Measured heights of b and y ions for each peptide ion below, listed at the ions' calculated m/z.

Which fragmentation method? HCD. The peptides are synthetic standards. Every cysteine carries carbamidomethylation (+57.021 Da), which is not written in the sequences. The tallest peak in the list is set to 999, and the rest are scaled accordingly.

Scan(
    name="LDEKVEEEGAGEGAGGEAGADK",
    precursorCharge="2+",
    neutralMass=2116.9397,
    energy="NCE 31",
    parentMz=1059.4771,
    moz=[147.11, 229.12, 262.14, 333.18, 358.16, 390.20, 461.24, 486.26, 585.32, 590.28, 647.30, 704.32, 714.37, 775.36, 832.38, 843.41, 880.90, 945.42, 961.42, 972.45, 1018.44, 1029.47, 1089.48, 1100.51, 1146.50, 1157.53, 1275.54, 1286.57, 1404.59, 1414.63, 1471.65, 1533.63, 1632.70, 1657.72],
    I=[185, 259, 296, 148, 296, 518, 555, 444, 925, 111, 148, 555, 370, 111, 703, 259, 407, 592, 185, 222, 888, 111, 259, 185, 999, 111, 555, 111, 407, 74, 74, 703, 444, 74],
    label=["y1+", "b2+", "y2+", "y3+", "b3+", "y4+", "y5+", "b4+", "b5+", "y6+", "y7+", "y8+", "b6+", "y9+", "y10+", "b7+", "y19++", "y20++", "y11+", "b8+", "y12+", "b9+", "y13+", "b10+", "y14+", "b11+", "y15+", "b12+", "y16+", "b14+", "b15+", "y17+", "y18+", "b17+"]
)

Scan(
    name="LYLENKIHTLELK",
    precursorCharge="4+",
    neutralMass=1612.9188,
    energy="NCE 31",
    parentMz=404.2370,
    moz=[147.11, 260.20, 277.15, 302.19, 370.72, 389.24, 390.24, 427.26, 446.60, 491.31, 500.95, 502.32, 548.33, 603.37, 612.85, 613.35, 669.39, 740.43, 761.42, 853.51, 981.61],
    I=[749, 999, 569, 50, 120, 160, 70, 140, 100, 120, 40, 240, 390, 539, 669, 430, 280, 579, 60, 390, 50],
    label=["y1+", "y2+", "b2+", "y5++", "y6++", "y3+", "b3+", "y7++", "y11+++", "y8++", "y12+++", "y4+", "y9++", "y5+", "y10++", "b10++", "y11++", "y6+", "b6+", "y7+", "y8+"]
)

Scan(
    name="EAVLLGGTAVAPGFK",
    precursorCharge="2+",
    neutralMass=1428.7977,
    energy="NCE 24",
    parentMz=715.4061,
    moz=[147.11, 201.09, 300.16, 413.24, 448.26, 509.29, 519.29, 526.32, 565.83, 583.34, 615.37, 618.36, 640.37, 689.40, 741.41, 790.45, 812.45, 847.47, 904.49, 911.52, 982.56, 1017.57, 1130.66, 1229.73],
    I=[20, 130, 330, 290, 290, 20, 150, 160, 50, 50, 20, 70, 10, 60, 20, 70, 30, 180, 999, 40, 40, 430, 190, 20],
    label=["y1+", "b2+", "b3+", "b4+", "y4+", "y11++", "y5+", "b5+", "y12++", "b6+", "y13++", "y6+", "b7+", "y7+", "b8+", "y8+", "b9+", "y9+", "y10+", "b10+", "b11+", "y11+", "y12+", "y13+"]
)